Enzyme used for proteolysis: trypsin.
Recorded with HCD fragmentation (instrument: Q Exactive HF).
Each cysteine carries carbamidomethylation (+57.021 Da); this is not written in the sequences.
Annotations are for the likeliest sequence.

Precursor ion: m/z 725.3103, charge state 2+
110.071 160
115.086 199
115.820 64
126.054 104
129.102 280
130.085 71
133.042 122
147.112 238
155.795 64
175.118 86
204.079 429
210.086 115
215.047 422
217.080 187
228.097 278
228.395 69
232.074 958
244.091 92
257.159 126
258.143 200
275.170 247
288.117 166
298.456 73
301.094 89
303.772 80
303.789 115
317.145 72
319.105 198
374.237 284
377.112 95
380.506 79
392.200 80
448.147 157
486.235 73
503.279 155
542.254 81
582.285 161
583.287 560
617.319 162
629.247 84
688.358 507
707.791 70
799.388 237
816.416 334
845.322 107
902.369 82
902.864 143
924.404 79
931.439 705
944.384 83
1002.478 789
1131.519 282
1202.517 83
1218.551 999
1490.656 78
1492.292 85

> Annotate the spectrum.
y1-H2O 129.102 | y1-NH3 130.085 | imm(C(cam)) 133.042 | y1 147.112 | a2 204.079 | internal SE 217.080 | b2 232.074 | internal DQ 244.091 | y2-H2O 257.159 | y2-NH3 258.143 | y2 275.170 | internal SEA 288.117 | b3-H2O 301.094 | b3 319.105 | y3 374.237 | internal CSE 377.112 | b4 448.147 | y4 503.279 | y5 617.319 | y6 688.358 | y7-NH3 799.388 | y7 816.416 | y8 931.439 | y9 1002.478 | y10 1131.519 | y11 1218.551

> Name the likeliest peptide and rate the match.
ACSEADQANEVQK [0.90]

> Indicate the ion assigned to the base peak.
Peak m/z 1218.551 -> y11: the last 11 residues (SEADQANEVQK), charge 1+.

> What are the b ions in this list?
b2, b3 and b4.

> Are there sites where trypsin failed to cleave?
No missed cleavages.